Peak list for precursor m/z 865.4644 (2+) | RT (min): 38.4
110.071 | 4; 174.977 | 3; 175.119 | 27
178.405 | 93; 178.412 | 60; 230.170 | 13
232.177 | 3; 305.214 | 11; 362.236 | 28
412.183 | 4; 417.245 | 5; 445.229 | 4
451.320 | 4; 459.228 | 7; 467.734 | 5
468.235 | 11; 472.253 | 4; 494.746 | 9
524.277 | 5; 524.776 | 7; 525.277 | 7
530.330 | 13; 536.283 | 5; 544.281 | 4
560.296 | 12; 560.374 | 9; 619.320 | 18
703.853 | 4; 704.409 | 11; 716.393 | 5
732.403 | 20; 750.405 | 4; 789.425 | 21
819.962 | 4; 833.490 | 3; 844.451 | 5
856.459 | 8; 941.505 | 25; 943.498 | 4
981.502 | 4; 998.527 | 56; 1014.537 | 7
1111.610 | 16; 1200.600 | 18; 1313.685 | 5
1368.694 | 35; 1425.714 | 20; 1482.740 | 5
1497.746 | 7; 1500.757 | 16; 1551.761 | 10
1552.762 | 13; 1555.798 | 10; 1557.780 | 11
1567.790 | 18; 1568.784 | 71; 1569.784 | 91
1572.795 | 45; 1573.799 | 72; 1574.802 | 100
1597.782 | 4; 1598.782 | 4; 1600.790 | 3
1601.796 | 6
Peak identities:
175.12	y1 +R
417.25	y3 +LE
530.33	y4 +I
716.39	y6 +GE
844.45	y8 +GA
941.51	y9 +P
998.53	y10 +G
1111.61	y11 +I
1368.69	y13 +PC[Carbamidomethyl]
362.24	b1 +[TMTpro]-G
619.32	b3 +PC[Carbamidomethyl]
732.40	b4 +I
789.43	b5 +G
943.50	b7 +PG
1014.54	b8 +A
1200.60	b10 +GE
1313.69	b11 +I
1555.80	b13 +LE
981.50	y10-NH3
704.41	a4
856.46	precursor-H2O++
412.18	PGAGE internal
305.21	cleaved tag
First choice: [TMTpro]-GPC[Carbamidomethyl]IGPGAGEILER
Estimated confidence: 99%
Modified residues: a TMTpro tag on the N-terminus and carbamidomethylation on C3
Formula: C68[13C]7H125N19[15N]2O23S
Monoisotopic mass: 1728.9153 Da
Error: -0.6 ppm
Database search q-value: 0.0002
Protein match: Enkurin domain-containing protein 1 (ENKD1, Q9H0I2)
Observed mass: 1728.914 Da

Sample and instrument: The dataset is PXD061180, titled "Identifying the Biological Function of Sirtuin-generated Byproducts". The sample was prepared from Homo sapiens. HCT116 NP-40 lysates treated 30 min with 1 mM metabolite or water, heated 48-58 °C, soluble fraction pooled, SP3 trypsin/LysC digestion, TMTpro labelling, basic RP fractionation (12 fractions), nanoLC-MS/MS on Orbitrap Fusion Lumos, HCD MS2. The sample: strain: HCT116; material: cell lysate; extract: soluble fraction after 48-58 °C heat gradient; multiplexed treatments: water control, O-acetyl-ADP-ribose, ADP-ribose, nicotinamide, NAD, AMP (1 mM each). Peptides were produced with trypsin as the protease. How were the spectra acquired? On Orbitrap Fusion Lumos, using HCD.